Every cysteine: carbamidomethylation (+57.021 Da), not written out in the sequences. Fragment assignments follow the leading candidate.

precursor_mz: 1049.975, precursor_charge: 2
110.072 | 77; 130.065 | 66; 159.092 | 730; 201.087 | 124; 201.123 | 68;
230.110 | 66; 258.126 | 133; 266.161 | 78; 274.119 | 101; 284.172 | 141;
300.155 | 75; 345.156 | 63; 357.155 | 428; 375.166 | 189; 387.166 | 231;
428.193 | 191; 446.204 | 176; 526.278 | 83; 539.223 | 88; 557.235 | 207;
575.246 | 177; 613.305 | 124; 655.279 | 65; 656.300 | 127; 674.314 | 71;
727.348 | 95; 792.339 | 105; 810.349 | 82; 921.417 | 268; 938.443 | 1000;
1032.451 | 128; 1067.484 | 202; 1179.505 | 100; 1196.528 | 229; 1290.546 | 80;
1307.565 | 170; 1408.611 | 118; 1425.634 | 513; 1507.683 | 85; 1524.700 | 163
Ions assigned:
y(2): 284.172
y(4): 526.278
y(5): 613.305
y(6): 727.348
y(8): 938.443
y(9): 1067.484
y(10): 1196.528
y(12): 1425.634
y(13): 1524.700
b(3): 375.166
b(4): 446.204
b(5): 575.246
b(6): 674.314
y(2)-H2O: 266.161
y(8)-NH3: 921.417
y(10)-NH3: 1179.505
y(11)-NH3: 1307.565
y(12)-NH3: 1408.611
y(13)-NH3: 1507.683
b(3)-H2O: 357.155
b(4)-H2O: 428.193
b(5)-H2O: 557.235
b(6)-H2O: 656.300
int AE: 201.087
int VT: 201.123
int TQ: 230.110
int WA: 258.126
int SW: 274.119
int AEV: 300.155
int SWA: 345.156
int WAE: 387.166
int PNNSNQ: 655.279
immonium H: 110.072
immonium W: 159.092
Interpretation: TSWAEVTQEEPNNSNQHK
Confidence in the match: almost certain, 99%
PTMs: none
Chemical formula: C87H131N27O34
Calculated monoisotopic mass: 2097.9352 Da
Bonds covered: 11 of 17
Measured neutral mass: 2097.935 Da

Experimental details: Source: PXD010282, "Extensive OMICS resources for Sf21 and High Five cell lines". Organisms in this study: Spodoptera frugiperda and Trichoplusia ni. Conditions of this sample: strain: Sf21; material: cells; extract: tryptic peptides, high pH reversed-phase prefractionated; method: MaxQuant Andromeda peak list, HCD FTMS. Digest: trypsin. The software merged each recognised isotope cluster into one peak at charge 1.